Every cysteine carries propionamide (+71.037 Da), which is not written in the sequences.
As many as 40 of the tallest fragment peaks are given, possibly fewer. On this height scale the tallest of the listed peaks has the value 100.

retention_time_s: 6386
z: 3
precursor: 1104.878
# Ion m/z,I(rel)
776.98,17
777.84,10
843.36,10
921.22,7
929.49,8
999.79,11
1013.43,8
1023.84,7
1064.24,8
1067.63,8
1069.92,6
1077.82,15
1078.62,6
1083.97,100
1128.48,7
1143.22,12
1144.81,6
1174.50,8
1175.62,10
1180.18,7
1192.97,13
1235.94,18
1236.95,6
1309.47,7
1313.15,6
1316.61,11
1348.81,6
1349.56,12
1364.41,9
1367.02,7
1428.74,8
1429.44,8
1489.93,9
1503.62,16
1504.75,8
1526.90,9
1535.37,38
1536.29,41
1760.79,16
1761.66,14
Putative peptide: IAGEFVAQLKEEGVCDGAHIM[Oxidation]AIGAEENVPK [firm]
Formula: C143H230N38O48S2; Calculated mass: 3311.6166 Da; Explained intensity: 49%; Bonds covered: 15 of 30; From protein: Methylenetetrahydrofolate reductase (CPZ25_011925, A0A4P9C984); Residues: 259-289; Protein's organism: Eubacterium maltosivorans; Measured neutral mass: 3311.612 Da; Residues the ladder does not order: I1-G3, E4-V6, Q8-L9, G13-V14, C15-D16, G17-H19, M21-I23, G24-E26, N28-V29, P30-K31
Fragment ions: 843.36 [y8], 1174.50 [y11], 776.98 [y15++], 921.22 [y17++], 999.79 [y19++], 1064.24 [y20++], 1128.48 [y21++], 1192.97 [y22++], 1313.15 [y24++], 1348.81 [y25++], 1536.29 [y28++], 929.49 [b9], 1760.79 [b16], 1013.43 [b19++], 1069.92 [b20++], 1235.94 [b23++], 1364.41 [b26++], 1428.74 [b27++], 1535.37 [b29++], 1761.66 [b16 iso1]

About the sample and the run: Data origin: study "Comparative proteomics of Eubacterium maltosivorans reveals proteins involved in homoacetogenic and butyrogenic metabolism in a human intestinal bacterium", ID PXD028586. Sample organism: Eubacterium maltosivorans. Cells harvested at late exponential phase; in-stage-tip preparation with DTT reduction, acrylamide alkylation, on-tip trypsin digestion on C18 membranes; nanoLC-MS/MS on an LTQ-Orbitrap XL. Proteins were digested with trypsin. Precursor fragmentation: CID. MS2 resolution: low (0.5 m/z tolerance).